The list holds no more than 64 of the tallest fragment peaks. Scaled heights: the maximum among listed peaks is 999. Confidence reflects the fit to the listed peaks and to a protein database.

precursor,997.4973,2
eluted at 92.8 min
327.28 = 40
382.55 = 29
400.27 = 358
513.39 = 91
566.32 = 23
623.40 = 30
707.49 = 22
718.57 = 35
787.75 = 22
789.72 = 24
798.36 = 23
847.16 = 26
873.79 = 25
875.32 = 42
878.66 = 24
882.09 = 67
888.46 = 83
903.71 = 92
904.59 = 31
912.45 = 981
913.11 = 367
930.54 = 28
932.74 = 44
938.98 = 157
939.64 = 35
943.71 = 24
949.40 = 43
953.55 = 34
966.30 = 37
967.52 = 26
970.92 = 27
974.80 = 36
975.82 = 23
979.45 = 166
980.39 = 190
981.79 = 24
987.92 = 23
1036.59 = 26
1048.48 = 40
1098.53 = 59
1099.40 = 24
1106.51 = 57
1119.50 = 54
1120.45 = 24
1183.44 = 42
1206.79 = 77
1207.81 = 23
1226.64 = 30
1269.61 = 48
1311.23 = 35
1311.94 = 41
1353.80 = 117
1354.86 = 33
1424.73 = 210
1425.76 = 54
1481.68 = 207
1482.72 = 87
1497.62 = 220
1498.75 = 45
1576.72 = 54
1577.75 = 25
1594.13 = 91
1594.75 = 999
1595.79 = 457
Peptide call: VAPTKPMYC(cam)ASFQLPANV
Assignment confidence: 99%
Chemical formula: C90H140N22O25S2
Calculated mass: 1992.9801 Da
Intensity explained: 66%
Bonds covered: 9 of 17
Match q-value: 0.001
Organism: Saccharomyces cerevisiae
Residues whose order the peaks leave open: V1-A2, P3-K5, P6-M7, S11-F12, P15-V18
Marked peaks: 1594.75 (b14+); 912.45 (y16++); 1595.79 (b14+ M+1); 400.27 (y4+); 1497.62 (y13+); 1481.68 (b13+); 938.98 (b17++ or y17-H2O++); 1353.80 (b12+); 903.71 (y16-H2O++); 513.39 (y5+); 1482.72 (b13+ M+1); 888.46 (b8+); 1106.51 (y10+); 1576.72 (b14-H2O+); 1119.50 (b10+); 1269.61 (y11+); 1498.75 (y13+ M+1); 875.32 (y8+); 1048.48 (b9+); 1354.86 (b12+ M+1); 623.40 (y6-H2O+); 1120.45 (b10+ M+1); 566.32 (a6+); 707.49 (b7-H2O+)

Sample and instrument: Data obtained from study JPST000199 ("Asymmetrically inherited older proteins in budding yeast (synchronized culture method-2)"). Sampled organism(s): Saccharomyces cerevisiae. Experimental condition: run type: fraction series; material: mother cells; time: one synchronized cell cycle from virgin G1 cells; fraction: 22. The enzyme used for digestion was trypsin. Measured on LTQ Orbitrap. The fragment scans are low resolution (about ±0.5 m/z).